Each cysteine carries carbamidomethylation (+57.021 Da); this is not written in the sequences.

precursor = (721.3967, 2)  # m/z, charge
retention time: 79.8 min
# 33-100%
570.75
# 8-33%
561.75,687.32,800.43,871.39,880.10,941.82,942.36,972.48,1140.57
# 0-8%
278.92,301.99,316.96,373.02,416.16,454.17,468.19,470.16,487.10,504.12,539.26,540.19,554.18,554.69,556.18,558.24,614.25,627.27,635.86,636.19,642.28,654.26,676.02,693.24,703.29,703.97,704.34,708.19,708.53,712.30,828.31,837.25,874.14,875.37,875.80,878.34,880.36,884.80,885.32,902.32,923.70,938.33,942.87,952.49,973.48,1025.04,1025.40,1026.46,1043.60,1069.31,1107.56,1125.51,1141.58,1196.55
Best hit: MGIPATAIEAAVAAR
Reliability: 0.99
Modifications: none; Elemental formula: C62H108N18O19S; Calculated mass: 1440.7759 Da; Explained intensity: 59%; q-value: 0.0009; Neutral mass: 1440.779 Da; Stretches of unproven order: M1-G2, A14-R15
Matched peaks:
301.99,b3
416.16,y4
558.24,y6
561.75,y12-H2O²⁺
570.75,y12²⁺
614.25,a7
627.27,y13²⁺
642.28,b7
687.32,y7
712.30,precursor-H2O²⁺
800.43,y8
871.39,y9
972.48,y10
973.48,y10+i
1043.60,y11
1107.56,b12-H2O
1125.51,b12
1140.57,y12
1141.58,y12+i
1196.55,b13

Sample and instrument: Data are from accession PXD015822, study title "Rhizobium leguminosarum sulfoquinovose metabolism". The analysed material came from Rhizobium cf. leguminosarum. Whole-cell lysates in SDS buffer, acetone precipitation, urea/thiourea resuspension, TCEP reduction, chloroacetamide alkylation, overnight trypsin digestion, C18 StageTip cleanup; label-free DDA on LTQ Orbitrap Elite. Recorded for this sample: material: whole cell lysate; treatment: sulfoquinovose. Protease used: trypsin. Acquisition details: instrument LTQ Orbitrap Elite, fragmentation CID. Fragment m/z values are accurate only to about 0.5.